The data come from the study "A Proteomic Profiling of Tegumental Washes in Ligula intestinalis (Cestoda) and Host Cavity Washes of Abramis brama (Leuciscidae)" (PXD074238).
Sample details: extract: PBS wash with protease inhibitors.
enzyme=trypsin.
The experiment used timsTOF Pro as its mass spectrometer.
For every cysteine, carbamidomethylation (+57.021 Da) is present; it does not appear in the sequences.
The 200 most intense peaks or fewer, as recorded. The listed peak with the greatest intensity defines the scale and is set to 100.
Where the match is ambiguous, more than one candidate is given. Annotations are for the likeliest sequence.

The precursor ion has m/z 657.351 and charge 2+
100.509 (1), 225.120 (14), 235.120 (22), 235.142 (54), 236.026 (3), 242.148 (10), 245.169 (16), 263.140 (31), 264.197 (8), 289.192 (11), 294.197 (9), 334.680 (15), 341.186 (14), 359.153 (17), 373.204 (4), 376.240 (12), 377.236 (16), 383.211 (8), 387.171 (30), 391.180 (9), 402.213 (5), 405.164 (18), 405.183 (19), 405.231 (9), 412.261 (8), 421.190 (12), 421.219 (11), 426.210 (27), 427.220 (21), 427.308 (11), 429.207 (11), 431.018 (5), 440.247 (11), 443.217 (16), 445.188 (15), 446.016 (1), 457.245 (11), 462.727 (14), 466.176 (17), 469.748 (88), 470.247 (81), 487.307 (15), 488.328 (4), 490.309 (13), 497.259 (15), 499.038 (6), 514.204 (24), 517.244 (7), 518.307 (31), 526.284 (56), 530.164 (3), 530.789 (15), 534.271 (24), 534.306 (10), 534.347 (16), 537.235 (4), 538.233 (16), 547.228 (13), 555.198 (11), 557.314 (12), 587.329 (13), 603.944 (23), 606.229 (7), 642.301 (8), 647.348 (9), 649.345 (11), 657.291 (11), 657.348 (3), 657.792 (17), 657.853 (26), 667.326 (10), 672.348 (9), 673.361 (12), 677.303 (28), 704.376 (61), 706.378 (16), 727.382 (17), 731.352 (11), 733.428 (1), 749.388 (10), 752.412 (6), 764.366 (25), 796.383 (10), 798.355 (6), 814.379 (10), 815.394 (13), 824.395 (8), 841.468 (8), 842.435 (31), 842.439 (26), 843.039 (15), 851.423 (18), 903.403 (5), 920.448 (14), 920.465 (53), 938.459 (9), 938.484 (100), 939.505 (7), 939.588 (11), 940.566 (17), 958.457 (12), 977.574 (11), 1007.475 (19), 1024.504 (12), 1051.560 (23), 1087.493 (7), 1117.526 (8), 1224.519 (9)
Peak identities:
421.190: y3 +MDR
534.271: y4 +I
647.348: y5 +L
704.376: y6 +G
421.219: y7(2+) +H
938.484: y8 +P
469.748: y8(2+)
1051.560: y9 +I
526.284: y9(2+)
263.140: b2 +VY
517.244: y4-NH3
824.395: y7-NH3
920.465: y8-H2O
649.345: b6-H2O
235.142: a2
518.307: internal PHGLI
470.247: y8(2+) M+1
Peptide: VYIPHGLIMDR (prob. 0.99)
Chemical formula: C60H96N16O15S
Calculated mass: 1312.6962 Da
Backbone bonds with an ion: 7 of 10
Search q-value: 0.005
Neutral mass: 1312.687 Da
Order taken from the database: V1-Y2, M9-R11